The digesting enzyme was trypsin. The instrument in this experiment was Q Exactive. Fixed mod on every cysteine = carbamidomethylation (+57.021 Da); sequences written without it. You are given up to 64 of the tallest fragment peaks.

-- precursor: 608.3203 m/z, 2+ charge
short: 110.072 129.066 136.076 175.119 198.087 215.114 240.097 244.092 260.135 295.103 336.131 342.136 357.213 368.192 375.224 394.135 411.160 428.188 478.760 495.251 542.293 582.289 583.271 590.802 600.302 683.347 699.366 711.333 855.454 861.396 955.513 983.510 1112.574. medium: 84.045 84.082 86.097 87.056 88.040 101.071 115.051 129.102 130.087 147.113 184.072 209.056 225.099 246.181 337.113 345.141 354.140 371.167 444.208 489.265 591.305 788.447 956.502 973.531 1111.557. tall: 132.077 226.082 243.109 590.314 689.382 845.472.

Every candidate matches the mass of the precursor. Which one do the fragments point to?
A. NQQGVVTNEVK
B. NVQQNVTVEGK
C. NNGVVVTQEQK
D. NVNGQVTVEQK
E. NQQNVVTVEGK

Candidate A.

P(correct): 99%
Peaks accounted for: imm. E-H2O 84.045; imm. K-NH3 84.082; a1+ 87.056; imm. Q 101.071; y1-H2O+ 129.102; y1-NH3+ 130.087; y1+ 147.113; a2+ 215.114; b2-H2O+ 225.099; b2-NH3+ 226.082; b2+ 243.109; int NE 244.092; y2+ 246.181; int TNE 345.141; b3-NH3+ 354.140; y3-H2O+ 357.213; b3+ 371.167; y3+ 375.224; b4-NH3+ 411.160; b4+ 428.188; int VTNE 444.208; y9-NH3++ 478.760; y4+ 489.265; y10-H2O++ 542.293; y5+ 590.314; y6+ 689.382; y7+ 788.447; y8+ 845.472; y9-H2O+ 955.513; y9-NH3+ 956.502; y9+ 973.531